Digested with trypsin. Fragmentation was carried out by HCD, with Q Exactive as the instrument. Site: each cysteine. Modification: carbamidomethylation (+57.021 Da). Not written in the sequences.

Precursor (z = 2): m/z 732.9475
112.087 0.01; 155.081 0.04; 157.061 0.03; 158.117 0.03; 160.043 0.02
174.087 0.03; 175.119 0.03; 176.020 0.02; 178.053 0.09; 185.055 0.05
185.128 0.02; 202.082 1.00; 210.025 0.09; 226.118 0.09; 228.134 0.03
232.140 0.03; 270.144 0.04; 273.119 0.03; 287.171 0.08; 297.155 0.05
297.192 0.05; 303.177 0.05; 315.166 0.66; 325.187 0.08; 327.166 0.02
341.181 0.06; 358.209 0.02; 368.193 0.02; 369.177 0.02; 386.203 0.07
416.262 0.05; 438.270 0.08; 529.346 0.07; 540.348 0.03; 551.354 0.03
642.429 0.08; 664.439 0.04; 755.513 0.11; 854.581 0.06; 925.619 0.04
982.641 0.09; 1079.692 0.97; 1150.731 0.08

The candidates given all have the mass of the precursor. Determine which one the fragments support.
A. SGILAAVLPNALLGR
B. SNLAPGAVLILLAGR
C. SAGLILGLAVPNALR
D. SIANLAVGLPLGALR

SNLAPGAVLILLAGR, choice B. Ion types: b and y; matched: 3 for A, 16 for B, 1 for C and 6 for D.

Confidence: confident
Interpreted peaks:
175.119 → y_1
232.140 → y_2
303.177 → y_3
416.262 → y_4
529.346 → y_5
642.429 → y_6
755.513 → y_7
854.581 → y_8
925.619 → y_9
982.641 → y_10
1079.692 → y_11
540.348 → y_11^2+
1150.731 → y_12
202.082 → b_2
315.166 → b_3
386.203 → b_4
185.055 → b_2-NH3
297.155 → b_3-H2O
368.193 → b_4-H2O
369.177 → b_4-NH3
174.087 → a_2
287.171 → a_3
358.209 → a_4
155.081 → internal PG
185.128 → internal LA
226.118 → internal APG
228.134 → internal NL
325.187 → internal PGAV
438.270 → internal PGAVL
551.354 → internal PGAVLI
112.087 → Imm-R-NH3